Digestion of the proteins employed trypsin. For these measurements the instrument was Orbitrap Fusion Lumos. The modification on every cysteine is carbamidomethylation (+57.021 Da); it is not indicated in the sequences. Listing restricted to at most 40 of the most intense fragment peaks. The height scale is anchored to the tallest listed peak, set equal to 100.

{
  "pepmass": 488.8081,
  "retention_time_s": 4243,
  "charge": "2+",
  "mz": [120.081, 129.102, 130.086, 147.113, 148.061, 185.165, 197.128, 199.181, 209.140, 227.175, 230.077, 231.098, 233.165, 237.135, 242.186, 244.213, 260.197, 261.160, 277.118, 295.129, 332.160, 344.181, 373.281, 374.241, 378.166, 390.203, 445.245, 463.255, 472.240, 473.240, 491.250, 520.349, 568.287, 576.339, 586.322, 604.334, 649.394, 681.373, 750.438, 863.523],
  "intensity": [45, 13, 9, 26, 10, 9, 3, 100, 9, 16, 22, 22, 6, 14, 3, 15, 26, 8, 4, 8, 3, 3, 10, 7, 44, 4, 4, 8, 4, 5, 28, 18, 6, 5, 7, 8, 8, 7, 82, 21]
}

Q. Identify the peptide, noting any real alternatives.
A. IITEFLLK (99%)

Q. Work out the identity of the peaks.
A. 120.08 is Imm-F, 129.10 is y1-H2O, 130.09 is y1-NH3, 147.11 is y1, 199.18 is a2, 227.18 is b2, 231.10 is int TE, 233.17 is int FL-CO, 242.19 is y2-H2O, 260.20 is y2, 261.16 is int FL, 277.12 is int EF, 344.18 is int ITE, 373.28 is y3, 374.24 is int FLL, 378.17 is int TEF, 390.20 is int EFL, 491.25 is int ITEF, 520.35 is y4, 576.34 is a5, 586.32 is b5-H2O, 604.33 is b5, 649.39 is y5, 750.44 is y6, 863.52 is y7